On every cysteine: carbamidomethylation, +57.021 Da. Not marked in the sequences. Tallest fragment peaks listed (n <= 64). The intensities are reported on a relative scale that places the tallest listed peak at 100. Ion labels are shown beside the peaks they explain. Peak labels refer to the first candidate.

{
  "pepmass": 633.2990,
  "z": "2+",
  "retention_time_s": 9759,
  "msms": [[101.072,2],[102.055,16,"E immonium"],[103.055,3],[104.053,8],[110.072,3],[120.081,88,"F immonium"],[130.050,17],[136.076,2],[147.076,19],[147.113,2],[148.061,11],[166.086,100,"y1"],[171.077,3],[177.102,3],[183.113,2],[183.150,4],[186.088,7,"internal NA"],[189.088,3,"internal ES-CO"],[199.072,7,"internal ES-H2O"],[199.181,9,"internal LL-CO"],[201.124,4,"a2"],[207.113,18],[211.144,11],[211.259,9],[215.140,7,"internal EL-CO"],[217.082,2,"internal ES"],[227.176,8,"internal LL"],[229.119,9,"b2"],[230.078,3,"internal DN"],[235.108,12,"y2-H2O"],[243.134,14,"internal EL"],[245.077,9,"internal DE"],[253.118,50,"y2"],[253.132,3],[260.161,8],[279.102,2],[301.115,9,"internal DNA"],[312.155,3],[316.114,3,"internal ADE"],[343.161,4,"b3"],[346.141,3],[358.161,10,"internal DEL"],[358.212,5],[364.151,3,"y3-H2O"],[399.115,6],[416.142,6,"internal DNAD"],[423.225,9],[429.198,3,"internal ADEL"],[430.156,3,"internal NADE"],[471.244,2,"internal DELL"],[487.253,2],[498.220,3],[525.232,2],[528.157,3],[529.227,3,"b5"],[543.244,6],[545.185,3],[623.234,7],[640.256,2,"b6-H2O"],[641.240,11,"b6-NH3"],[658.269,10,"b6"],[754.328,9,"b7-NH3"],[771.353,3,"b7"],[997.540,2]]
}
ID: IDNADELLESF, probability 99%
Calculated monoisotopic mass: 1264.5823 Da
Error: +0.9 ppm
Explained intensity: 70%
Bonds covered: 7 of 10
Cleavage: one end was not made by the enzyme
Order not shown by the fragments: I1-D2, A4-D5, L8-E9

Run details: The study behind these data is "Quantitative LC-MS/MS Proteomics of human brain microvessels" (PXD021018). The sample derives from Homo sapiens. Sample conditions: material: brain microvessels; extract: tryptic peptides (FASP). Enzymatic digestion was performed using trypsin. Recorded with HCD fragmentation (instrument: Q Exactive HF).